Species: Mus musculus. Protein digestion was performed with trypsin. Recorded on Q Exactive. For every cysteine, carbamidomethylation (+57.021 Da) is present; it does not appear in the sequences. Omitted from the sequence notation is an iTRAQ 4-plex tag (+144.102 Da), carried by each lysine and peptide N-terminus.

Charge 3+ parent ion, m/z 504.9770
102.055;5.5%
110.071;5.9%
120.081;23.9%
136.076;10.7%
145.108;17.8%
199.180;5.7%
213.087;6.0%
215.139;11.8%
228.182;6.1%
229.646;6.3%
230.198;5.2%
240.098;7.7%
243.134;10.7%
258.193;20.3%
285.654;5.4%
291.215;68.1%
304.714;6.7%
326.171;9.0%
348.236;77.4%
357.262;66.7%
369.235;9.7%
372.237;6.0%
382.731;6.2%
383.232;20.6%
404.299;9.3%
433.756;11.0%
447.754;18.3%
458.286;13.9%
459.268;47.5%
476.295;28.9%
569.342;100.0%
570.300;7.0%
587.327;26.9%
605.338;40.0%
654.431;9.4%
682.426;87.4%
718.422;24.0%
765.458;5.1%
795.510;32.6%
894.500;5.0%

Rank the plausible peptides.
IVPDILLEQGK (confidence 0.99)

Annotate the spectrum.
- 291.215: y1 +K
- 348.236: y2 +G
- 476.295: y3 +Q
- 605.338: y4 +E
- 718.422: y5 +L
- 258.193: b1 +I
- 357.262: b2 +V
- 569.342: b4 +PD
- 682.426: b5 +I
- 795.510: b6 +L
- 458.286: y3-H2O
- 459.268: y3-NH3
- 587.327: y4-H2O
- 230.198: a1
- 654.431: a5
- 213.087: internal PD
- 215.139: internal LE-CO
- 243.134: internal LE
- 326.171: internal PDI
- 102.055: Imm-E
- 145.108: intact tag

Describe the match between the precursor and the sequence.
The theoretical m/z is 504.9795, which gives an error of -4.9 ppm.

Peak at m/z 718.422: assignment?
m/z 718.422: y5, the last 5 residues (LEQGK), charge 1+.

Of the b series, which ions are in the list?
b1, b2, b4, b5 and b6.